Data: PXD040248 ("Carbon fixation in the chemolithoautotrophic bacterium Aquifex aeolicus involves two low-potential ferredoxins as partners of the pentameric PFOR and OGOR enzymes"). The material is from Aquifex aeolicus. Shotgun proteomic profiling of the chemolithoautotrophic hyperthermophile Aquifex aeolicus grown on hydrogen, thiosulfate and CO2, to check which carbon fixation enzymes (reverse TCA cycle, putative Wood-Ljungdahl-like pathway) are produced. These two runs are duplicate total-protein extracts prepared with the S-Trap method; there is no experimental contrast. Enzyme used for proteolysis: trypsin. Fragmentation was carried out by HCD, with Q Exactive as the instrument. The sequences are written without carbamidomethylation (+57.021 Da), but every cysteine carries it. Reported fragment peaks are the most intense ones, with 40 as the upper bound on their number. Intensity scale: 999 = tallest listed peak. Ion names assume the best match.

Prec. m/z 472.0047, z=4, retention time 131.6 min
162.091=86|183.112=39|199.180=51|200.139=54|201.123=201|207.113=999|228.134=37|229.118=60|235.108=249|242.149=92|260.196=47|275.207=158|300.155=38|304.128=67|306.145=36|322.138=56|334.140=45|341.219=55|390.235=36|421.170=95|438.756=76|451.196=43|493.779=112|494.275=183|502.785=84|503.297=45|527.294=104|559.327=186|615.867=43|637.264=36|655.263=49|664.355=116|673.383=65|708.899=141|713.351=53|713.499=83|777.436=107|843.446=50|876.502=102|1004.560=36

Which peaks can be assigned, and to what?
y2	275.21
y3	390.24
y4	527.29
y5	664.36
y6	777.44
y7	876.50
y7 2+	438.76
y8	1004.56
y8 2+	502.79
y9 2+	559.33
y10 2+	615.87
y11 2+	673.38
y12 2+	708.90
b2	235.11
b3	322.14
y8-H2O 2+	493.78
y8-NH3 2+	494.28
b3-H2O	304.13
b4-H2O	451.20
b6-H2O	637.26
a2	207.11
internal QV-CO	200.14
internal DI-CO	201.12
internal QV	228.13
internal DI	229.12
internal LQ	242.15
internal ADI	300.16
internal SFA	306.15
internal FAD	334.14
internal LQV	341.22
internal SFAD	421.17

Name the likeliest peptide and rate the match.
SFSFADILQVLHHDKK (confidence 99%)